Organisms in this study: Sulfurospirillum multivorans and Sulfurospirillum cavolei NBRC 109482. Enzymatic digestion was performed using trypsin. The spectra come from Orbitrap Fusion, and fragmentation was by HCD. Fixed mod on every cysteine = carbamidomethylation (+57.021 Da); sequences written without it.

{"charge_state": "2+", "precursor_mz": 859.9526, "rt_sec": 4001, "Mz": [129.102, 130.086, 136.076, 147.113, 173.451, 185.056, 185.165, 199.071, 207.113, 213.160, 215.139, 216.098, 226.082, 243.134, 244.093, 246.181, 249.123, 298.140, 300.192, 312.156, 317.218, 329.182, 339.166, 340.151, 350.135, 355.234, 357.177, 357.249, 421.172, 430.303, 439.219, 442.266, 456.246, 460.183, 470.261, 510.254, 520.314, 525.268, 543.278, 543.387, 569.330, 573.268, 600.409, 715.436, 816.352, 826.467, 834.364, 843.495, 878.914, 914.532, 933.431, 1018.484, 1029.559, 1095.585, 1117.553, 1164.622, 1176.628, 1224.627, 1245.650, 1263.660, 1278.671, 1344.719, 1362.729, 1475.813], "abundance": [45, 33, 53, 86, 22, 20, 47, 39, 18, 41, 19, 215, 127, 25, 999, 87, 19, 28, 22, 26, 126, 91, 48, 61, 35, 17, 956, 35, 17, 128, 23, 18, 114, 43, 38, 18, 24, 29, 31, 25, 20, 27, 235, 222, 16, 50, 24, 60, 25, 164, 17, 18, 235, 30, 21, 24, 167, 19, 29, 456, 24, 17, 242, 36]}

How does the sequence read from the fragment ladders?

A precursor at m/z 859.9526 with charge 2+ means a neutral mass of 1717.891 Da.

From a start of water plus a proton (19.018), the y ions read from the C-terminal end:
y1 147.113: +128.095 = K
y2 246.181: +99.068 = V
y3 317.218: +71.037 = A
y4 430.303: +113.085 = L/I
y5 543.387: +113.084 = L/I
y6 600.409: +57.022 = G
y7 715.436: +115.027 = a gap consistent with D
y8 843.495: +128.059 = Q
y9 914.532: +71.037 = A
y10 1029.559: +115.027 = D
y11 1176.628: +147.069 = F
y12 1263.660: +87.032 = S
y13 1362.729: +99.069 = V
y14 1475.813: +113.084 = L/I
What is left from the last y ion to MH+: 243.08 = tentatively D + Q, or E + N, or G + W, order unknown

b ions: N-terminus first, starting mass one proton (1.007):
b2 244.093: +243.086 = tentatively D + Q, or E + N, or G + W, order unknown
b3 357.177: +113.084 = L/I
b4 456.246: +99.069 = V
b5 543.278: +87.032 = S

Partial sequence: {243.086}LVSFDAQ{115.027}GLLAVK. L stands for leucine or isoleucine, which have the same mass.

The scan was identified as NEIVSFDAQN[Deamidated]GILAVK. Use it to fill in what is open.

The gap of 243.086 is NE, calculated 243.086.
The gap of 115.027 is N[Deamidated], calculated 115.027.
Whole peptide: calculated 1717.889 Da, measured 1717.891.

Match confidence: almost certain, 99%
Matched peaks:
129.102 y1-H2O
130.086 y1-NH3
147.113 y1
185.165 internal IV-CO
213.160 internal IV
215.139 internal EI-CO
216.098 a2
226.082 b2-H2O
243.134 internal EI
244.093 b2
246.181 y2
300.192 y3-NH3
317.218 y3
329.182 a3
339.166 b3-H2O
340.151 b3-NH3
350.135 internal SFD
355.234 internal GILA
357.177 b3
421.172 internal SFDA
430.303 y4
439.219 b4-NH3
456.246 b4
525.268 b5-H2O
543.278 b5
543.387 y5
600.409 y6
715.436 y7
826.467 y8-NH3
843.495 y8
914.532 y9
1029.559 y10
1176.628 y11
1245.650 y12-H2O
1263.660 y12
1344.719 y13-H2O
1362.729 y13
1475.813 y14